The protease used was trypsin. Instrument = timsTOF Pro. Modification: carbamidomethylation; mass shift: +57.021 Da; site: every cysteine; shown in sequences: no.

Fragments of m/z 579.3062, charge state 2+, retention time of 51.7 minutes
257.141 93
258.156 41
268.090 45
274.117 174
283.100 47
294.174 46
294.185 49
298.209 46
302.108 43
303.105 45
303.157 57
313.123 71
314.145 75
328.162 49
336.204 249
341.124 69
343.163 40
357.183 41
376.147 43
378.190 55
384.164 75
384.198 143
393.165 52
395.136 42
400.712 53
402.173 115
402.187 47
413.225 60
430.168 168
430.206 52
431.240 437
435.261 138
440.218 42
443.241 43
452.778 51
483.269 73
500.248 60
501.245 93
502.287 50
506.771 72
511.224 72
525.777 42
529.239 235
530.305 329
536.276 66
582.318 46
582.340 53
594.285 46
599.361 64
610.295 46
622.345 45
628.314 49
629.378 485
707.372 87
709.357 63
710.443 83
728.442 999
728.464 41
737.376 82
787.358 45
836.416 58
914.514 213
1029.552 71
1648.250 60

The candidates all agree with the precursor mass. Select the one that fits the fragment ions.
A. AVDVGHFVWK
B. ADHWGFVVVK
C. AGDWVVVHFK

Answer: C

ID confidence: very high
Ion assignments: 294.185 = y2, 431.240 = y3, 530.305 = y4, 629.378 = y5, 728.442 = y6, 914.514 = y7, 1029.552 = y8, 430.168 = b4, 529.239 = b5, 628.314 = b6, 506.771 = y8-17(2+), 511.224 = b5-18, 610.295 = b6-18, 709.357 = b7-18, 402.173 = a4, 501.245 = a5, 336.204 = internal VVH, 483.269 = internal VVHF, 500.248 = internal DWVV